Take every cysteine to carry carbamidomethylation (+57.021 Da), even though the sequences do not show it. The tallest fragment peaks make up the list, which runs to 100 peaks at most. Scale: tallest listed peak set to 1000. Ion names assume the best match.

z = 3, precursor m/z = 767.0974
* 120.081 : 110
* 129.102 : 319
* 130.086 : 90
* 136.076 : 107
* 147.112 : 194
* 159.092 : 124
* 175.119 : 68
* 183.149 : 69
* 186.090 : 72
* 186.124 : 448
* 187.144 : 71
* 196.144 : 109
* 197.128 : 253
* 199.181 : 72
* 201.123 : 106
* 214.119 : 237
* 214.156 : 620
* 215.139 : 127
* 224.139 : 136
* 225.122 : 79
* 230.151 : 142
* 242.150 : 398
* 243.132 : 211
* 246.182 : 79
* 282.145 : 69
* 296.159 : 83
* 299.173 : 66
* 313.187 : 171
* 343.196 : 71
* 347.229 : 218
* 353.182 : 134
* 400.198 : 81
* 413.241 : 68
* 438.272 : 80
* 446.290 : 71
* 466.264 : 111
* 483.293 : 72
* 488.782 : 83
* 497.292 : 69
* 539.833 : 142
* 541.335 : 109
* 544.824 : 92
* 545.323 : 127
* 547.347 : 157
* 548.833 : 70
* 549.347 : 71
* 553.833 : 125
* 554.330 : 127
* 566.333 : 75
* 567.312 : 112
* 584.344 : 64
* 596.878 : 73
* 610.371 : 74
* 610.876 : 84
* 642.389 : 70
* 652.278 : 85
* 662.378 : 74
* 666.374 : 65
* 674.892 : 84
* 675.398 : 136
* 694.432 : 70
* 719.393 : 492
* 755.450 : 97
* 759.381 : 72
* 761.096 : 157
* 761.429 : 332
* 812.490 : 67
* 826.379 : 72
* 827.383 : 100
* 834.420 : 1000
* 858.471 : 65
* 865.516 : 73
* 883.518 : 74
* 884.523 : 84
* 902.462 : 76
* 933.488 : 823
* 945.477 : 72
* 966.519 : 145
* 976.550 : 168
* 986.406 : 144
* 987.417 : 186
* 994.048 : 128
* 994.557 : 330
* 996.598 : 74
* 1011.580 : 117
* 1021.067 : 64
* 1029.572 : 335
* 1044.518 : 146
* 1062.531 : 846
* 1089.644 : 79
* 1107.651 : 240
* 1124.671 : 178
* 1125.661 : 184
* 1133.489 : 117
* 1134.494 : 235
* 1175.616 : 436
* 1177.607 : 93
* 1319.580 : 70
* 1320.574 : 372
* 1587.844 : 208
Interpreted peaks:
- 147.11: y1
- 246.18: y2
- 347.23: y3
- 446.29: y4
- 547.35: y5
- 662.38: y6
- 719.39: y7
- 834.42: y8
- 933.49: y9
- 1062.53: y10
- 1175.62: y11
- 1587.84: y15
- 858.47: y16(2+)
- 994.05: y19(2+)
- 1029.57: y20(2+)
- 242.15: b2
- 313.19: b3
- 483.29: b5
- 584.34: b6
- 1011.58: b10
- 1124.67: b11
- 129.10: y1-18
- 130.09: y1-17
- 215.14: y4-17(2+)
- 1044.52: y10-18
- 1021.07: y20-17(2+)
- 224.14: b2-18
- 225.12: b2-17
- 296.16: b3-17
- 353.18: b4-17
- 466.26: b5-17
- 566.33: b6-18
- 567.31: b6-17
- 694.43: b7-18
- 994.56: b10-17
- 497.29: b10-18(2+)
- 1107.65: b11-17
- 553.83: b11-18(2+)
- 554.33: b11-17(2+)
- 610.37: b12-18(2+)
- 610.88: b12-17(2+)
- 674.89: b13-18(2+)
- 675.40: b13-17(2+)
- 214.16: a2
- 761.10: precursor-18(3+)
- 761.43: precursor-17(3+)
- 201.12: int(TV)
- 230.15: int(TK)
- 243.13: int(IE)
- 343.20: int(AGLT)
- 413.24: int(PTTI)
Proposed peptide: QLAGLTKPTTIIEVDGDTVTVK
Reliability: high
Cleavages seen: 17 of 21 | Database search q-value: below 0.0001 | Neutral mass: 2298.270 Da

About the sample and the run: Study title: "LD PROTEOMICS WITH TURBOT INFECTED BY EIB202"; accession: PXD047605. Source organism: Scophthalmus maximus. Sample details: material: liver lipid droplets; time: 48 hours post-injection; treatment: PBS injection (control). Protease: trypsin. Mass spectrometer Q Exactive HF, fragmentation HCD.